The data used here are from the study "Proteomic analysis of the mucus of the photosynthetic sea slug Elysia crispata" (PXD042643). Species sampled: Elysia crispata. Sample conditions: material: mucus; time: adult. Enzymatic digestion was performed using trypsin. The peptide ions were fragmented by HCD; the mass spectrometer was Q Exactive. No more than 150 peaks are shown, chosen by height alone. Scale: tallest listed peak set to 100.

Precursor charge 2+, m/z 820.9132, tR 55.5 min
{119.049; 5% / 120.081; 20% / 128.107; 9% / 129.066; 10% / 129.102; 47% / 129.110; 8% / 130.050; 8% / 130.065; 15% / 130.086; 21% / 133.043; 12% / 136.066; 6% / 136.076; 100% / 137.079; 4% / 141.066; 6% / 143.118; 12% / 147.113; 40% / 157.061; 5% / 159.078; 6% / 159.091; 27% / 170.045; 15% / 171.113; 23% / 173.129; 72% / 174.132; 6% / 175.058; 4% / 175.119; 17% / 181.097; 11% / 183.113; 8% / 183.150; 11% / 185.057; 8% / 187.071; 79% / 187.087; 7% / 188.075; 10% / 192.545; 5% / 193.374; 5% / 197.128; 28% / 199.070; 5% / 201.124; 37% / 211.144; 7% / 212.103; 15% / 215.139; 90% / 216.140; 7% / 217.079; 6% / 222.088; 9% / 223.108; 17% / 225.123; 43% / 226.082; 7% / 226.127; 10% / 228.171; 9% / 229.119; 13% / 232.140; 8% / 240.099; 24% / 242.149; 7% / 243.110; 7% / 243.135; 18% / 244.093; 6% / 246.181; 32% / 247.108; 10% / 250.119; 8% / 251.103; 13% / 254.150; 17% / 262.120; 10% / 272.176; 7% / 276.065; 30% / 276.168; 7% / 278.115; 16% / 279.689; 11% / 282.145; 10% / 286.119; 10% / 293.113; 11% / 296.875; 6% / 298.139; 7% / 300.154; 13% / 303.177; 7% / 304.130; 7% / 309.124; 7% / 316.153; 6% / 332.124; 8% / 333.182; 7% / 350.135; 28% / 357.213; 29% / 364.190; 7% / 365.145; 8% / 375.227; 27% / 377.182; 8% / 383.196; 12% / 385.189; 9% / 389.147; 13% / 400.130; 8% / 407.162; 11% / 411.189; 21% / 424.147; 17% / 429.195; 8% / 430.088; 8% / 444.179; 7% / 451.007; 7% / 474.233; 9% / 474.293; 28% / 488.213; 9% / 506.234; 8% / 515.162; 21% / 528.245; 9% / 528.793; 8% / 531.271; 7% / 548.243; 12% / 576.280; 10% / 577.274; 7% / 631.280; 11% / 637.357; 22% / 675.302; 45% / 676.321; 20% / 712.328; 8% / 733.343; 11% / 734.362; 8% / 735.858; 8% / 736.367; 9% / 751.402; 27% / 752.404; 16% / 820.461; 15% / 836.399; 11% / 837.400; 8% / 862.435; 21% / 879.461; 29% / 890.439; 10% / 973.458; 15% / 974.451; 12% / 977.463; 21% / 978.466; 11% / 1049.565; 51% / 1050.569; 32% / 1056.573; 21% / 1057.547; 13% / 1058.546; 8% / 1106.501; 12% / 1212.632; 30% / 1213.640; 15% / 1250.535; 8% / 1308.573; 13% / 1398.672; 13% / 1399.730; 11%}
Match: ELGEYGLQNYVEVK
Certainty: 0.99
Next best: -
Modified residues: none
Formula: C74H113N17O25
Intensity explained: 40%
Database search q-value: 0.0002
Taxon: Elysia crispata
Measured neutral mass: 1639.812 Da
Residues the ladder does not order: E1-L2, G6-L7
Peak annotations: 129.102 = y1-H2O | 130.086 = y1-NH3 | 136.076 = imm. Y | 137.079 = imm. Y isotope | 147.113 = y1 | 215.139 = a2 | 216.140 = a2 isotope | 225.123 = b2-H2O | 226.127 = b2-H2O isotope | 228.171 = y2-H2O | 243.135 = b2 | 246.181 = y2 | 282.145 = b3-H2O | 300.154 = b3 | 332.124 = internal-GEY-H2O | 350.135 = internal-GEY | 357.213 = y3-H2O | 375.227 = y3 | 377.182 = internal-NYV | 411.189 = b4-H2O | 429.195 = b4 | 474.293 = y4 | 631.280 = b6-H2O | 637.357 = y5 | 734.362 = y6-NH3 | 751.402 = y6 | 752.404 = y6 isotope | 862.435 = y7-NH3 | 879.461 = y7 | 890.439 = b8 | 1049.565 = y9 | 1050.569 = y9 isotope | 1212.632 = y10 | 1213.640 = y10 isotope | 1398.672 = y12